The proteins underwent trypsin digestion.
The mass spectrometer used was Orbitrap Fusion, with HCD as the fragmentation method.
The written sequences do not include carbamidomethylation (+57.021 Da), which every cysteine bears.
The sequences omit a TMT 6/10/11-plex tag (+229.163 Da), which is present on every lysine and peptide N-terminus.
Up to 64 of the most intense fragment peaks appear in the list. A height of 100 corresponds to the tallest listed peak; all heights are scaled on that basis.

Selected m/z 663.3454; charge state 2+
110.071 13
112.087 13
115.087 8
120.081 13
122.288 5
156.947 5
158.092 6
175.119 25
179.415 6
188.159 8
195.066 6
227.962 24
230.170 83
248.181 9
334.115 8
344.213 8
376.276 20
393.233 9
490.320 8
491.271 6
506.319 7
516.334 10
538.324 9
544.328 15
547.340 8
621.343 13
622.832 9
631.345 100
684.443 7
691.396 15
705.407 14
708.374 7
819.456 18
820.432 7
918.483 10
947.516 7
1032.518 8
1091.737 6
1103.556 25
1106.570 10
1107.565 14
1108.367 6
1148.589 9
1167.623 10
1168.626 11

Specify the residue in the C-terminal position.
Arginine [R].

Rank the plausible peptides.
1) NSIFQQGM[Oxidation]R | firm, 99%

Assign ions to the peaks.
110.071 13 unassigned
112.087 13 immonium R-NH3
115.087 8 unassigned
120.081 13 immonium F
122.288 5 unassigned
156.947 5 unassigned
158.092 6 y1-NH3
175.119 25 y1
179.415 6 unassigned
188.159 8 unassigned
195.066 6 unassigned
227.962 24 unassigned
230.170 83 cleaved tag
248.181 9 unassigned
334.115 8 unassigned
344.213 8 b1
376.276 20 unassigned
393.233 9 unassigned
490.320 8 unassigned
491.271 6 unassigned
506.319 7 unassigned
516.334 10 a3
538.324 9 unassigned
544.328 15 b3
547.340 8 unassigned
621.343 13 unassigned
622.832 9 unassigned
631.345 100 p-CH4SO 2+
684.443 7 unassigned
691.396 15 b4
705.407 14 unassigned
708.374 7 unassigned
819.456 18 b5
820.432 7 unassigned
918.483 10 y8-CH4SO
947.516 7 b6
1032.518 8 unassigned
1091.737 6 unassigned
1103.556 25 unassigned
1106.570 10 unassigned
1107.565 14 unassigned
1108.367 6 unassigned
1148.589 9 unassigned
1167.623 10 unassigned
1168.626 11 unassigned

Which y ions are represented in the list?
y1.